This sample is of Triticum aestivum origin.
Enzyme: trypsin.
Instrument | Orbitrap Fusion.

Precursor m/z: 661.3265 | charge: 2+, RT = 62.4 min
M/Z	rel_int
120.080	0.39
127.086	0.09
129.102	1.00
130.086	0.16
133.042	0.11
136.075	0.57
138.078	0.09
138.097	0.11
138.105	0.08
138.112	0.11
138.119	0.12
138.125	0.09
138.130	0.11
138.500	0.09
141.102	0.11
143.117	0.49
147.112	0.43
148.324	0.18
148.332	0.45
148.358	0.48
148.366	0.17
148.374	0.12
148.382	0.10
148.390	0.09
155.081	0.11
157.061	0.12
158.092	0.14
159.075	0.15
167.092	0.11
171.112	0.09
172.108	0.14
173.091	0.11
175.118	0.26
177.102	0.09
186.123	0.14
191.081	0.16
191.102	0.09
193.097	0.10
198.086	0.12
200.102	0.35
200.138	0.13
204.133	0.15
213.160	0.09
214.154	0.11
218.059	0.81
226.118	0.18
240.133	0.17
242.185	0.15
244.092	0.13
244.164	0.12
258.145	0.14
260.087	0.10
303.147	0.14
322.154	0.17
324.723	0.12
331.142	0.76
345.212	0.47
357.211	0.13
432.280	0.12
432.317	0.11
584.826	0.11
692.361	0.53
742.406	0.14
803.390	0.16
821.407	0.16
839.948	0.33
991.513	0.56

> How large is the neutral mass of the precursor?
Using (m/z − 1.00728) × 2, the mass is 1320.638 Da.

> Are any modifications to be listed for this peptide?
Yes; carbamidomethylation on C1.

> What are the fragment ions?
[(147.112, "y1"), (345.212, "y3"), (692.361, "y6"), (821.407, "y7"), (991.513, "y9"), (218.059, "b2"), (331.142, "b3"), (129.102, "y1-H2O"), (130.086, "y1-NH3"), (803.390, "y7-H2O"), (133.042, "a1"), (303.147, "a3"), (136.075, "imm. Y")]

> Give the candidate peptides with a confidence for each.
1) C[Carbamidomethyl]GIAVEPSYPTK | 99%

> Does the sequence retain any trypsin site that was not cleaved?
No site was missed.

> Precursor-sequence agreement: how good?
0.0 ppm, based on a calculated m/z of 661.3265.

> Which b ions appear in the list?
b2 and b3.

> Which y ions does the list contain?
y1, y3, y6, y7 and y9.